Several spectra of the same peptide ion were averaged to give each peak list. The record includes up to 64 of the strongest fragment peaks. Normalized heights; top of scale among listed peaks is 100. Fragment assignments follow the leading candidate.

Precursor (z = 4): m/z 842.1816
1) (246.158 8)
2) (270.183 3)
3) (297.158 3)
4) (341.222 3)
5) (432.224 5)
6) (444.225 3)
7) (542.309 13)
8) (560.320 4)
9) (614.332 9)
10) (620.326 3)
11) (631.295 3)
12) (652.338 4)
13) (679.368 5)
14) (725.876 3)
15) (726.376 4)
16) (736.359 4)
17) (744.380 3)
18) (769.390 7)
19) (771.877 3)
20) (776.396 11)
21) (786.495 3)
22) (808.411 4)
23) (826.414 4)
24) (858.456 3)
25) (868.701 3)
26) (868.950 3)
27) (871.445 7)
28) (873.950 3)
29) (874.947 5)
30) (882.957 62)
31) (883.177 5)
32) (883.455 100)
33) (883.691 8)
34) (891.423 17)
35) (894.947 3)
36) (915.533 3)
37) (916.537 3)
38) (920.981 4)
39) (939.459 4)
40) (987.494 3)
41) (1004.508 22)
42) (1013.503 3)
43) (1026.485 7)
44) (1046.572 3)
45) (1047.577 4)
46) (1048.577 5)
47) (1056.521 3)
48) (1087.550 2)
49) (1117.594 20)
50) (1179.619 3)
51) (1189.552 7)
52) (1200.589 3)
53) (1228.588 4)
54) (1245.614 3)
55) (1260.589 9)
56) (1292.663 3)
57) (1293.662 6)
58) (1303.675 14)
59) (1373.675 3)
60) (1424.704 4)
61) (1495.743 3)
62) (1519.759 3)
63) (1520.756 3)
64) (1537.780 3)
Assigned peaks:
246.158 → y2
341.222 → int(LLN)
432.224 → y4
542.309 → y5-H2O
560.320 → y5
652.338 → y11++
725.876 → y12++
726.376 → y12++ M+1
736.359 → b14-NH3++
769.390 → y13++
776.396 → y7
826.414 → y14++
873.950 → y15-H2O++
882.957 → y15++
883.455 → y15++ M+1
891.423 → y8
1004.508 → y9
1117.594 → y10
1303.675 → y11
1519.759 → y13-H2O
1520.756 → y13-NH3
1537.780 → y13
Peptide: M(+15.99)ITGIQITKAANDDLLNSFWLLDSEKGEAR
Match confidence: 90%
Modifications: oxidation on M1 | Calculated mass: 3364.6973 Da | Matched intensity: 65% | Protein: Autonomous glycyl radical cofactor (grcA, P68066) | Residues: 1-30 | Residues the ladder does not order: M1-L15, S24-E25, G27-E28, A29-R30

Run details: The sample analysed here came from Escherichia coli. Precursors were fragmented using HCD.